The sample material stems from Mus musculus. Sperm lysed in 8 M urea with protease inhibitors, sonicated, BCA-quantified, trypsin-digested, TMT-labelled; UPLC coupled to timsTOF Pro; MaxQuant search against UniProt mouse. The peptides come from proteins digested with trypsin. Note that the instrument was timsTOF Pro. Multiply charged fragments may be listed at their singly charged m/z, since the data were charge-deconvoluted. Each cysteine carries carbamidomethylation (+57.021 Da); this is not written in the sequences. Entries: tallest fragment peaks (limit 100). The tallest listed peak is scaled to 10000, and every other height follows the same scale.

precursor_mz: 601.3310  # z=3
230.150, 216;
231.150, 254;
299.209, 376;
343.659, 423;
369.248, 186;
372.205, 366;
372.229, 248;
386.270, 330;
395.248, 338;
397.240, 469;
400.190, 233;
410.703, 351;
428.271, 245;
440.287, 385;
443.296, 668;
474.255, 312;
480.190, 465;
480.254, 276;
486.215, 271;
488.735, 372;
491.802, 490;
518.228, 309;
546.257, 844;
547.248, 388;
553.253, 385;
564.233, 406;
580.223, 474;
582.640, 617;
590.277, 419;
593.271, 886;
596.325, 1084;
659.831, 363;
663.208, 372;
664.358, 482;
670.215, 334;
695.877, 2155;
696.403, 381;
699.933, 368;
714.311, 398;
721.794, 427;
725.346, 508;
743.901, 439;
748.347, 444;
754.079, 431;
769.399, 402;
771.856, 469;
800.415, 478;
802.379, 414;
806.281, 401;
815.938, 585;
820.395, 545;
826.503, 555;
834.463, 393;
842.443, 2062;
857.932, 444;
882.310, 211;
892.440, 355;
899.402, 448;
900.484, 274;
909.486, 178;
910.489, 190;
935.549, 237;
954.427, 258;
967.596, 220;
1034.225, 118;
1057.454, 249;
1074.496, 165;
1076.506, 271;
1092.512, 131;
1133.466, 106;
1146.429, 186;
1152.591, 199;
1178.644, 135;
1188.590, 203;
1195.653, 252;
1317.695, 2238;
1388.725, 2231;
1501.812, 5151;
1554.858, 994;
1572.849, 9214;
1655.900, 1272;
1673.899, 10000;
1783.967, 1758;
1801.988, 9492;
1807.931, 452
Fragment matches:
- 230.15: b2
- 369.25: internal-ALAL
- 397.24: b4-NH3
- 410.70: y7++
- 480.25: y4
- 491.80: b9++
- 802.38: y7-H2O
- 820.40: y7
- 826.50: b8
- 1074.50: y9-NH3
- 1317.70: y11
- 1388.73: y12
- 1501.81: y13
- 1572.85: y14
- 1655.90: y15-H2O
- 1673.90: y15
- 1801.99: precursor
Matches:
1. KTALALLDRPNEYAAR	almost certain
Elemental formula: C79H132N24O24; Monoisotopic mass: 1800.9846 Da; Precursor error: -7.5 ppm; Explained intensity: 58%; Bond coverage: 8 of 15; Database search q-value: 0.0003; Taxon: Mus musculus; Residues whose order the peaks leave open: L6-D8, P10-E12, Y13-R16